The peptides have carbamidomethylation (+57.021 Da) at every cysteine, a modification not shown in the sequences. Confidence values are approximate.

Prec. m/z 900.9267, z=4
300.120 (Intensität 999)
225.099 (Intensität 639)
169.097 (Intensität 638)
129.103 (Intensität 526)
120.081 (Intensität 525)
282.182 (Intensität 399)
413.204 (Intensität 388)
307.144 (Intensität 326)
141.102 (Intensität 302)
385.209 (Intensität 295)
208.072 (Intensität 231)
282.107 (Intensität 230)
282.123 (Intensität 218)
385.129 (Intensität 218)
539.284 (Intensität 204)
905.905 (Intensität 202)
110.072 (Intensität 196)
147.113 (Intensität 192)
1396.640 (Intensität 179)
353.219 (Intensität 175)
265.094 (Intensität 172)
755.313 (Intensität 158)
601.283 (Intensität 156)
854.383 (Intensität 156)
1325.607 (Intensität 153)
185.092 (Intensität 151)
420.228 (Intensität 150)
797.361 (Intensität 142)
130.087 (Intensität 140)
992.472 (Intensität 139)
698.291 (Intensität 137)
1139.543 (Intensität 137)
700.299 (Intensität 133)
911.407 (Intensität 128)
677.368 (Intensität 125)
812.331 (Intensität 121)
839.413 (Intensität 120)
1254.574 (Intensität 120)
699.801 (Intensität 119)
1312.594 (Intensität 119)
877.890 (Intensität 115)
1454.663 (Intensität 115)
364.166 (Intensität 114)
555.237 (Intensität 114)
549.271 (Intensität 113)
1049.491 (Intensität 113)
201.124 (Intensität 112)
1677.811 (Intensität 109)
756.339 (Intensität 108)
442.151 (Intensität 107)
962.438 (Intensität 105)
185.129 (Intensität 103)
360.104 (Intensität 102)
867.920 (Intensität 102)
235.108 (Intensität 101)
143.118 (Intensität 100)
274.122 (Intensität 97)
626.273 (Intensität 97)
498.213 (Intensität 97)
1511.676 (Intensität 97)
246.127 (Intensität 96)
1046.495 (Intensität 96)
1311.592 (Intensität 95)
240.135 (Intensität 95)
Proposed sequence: SHCIAEVK[Glutaryl]EDDLPSDLPALAADFAEDKEICK
Confidence in the match: unlikely, 30%
Neutral mass: 3599.678 Da
What each peak is: 147.11 y1 | 307.14 y2 | 420.23 y3 | 549.27 y4 | 677.37 y5 | 992.47 y8 | 1139.54 y9 | 1254.57 y10 | 1325.61 y11 | 1396.64 y12 | 1677.81 y15 | 839.41 y15++ | 225.10 b2 | 385.13 b3 | 498.21 b4 | 698.29 b6 | 797.36 b7 | 699.80 b11++ | 1511.68 b12 | 756.34 b12++ | 962.44 b16++ | 129.10 y1-H2O | 130.09 y1-NH3 | 282.11 int PSD-H2O | 282.18 int LPA | 300.12 int PSD | 353.22 int PALA | 360.10 int EDD | 413.20 int DLPS | 539.28 int PALAAD | 110.07 imm(H) | 120.08 imm(F) | 700.30 b11++ M+1

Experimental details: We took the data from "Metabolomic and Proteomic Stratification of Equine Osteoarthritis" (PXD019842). The sample analysed here came from Equus caballus. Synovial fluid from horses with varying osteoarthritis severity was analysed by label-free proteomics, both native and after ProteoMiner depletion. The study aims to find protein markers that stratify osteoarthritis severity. Sample conditions: material: synovial fluid; extract: native (no depletion). Digestion: trypsin. The measurements were made on Q Exactive.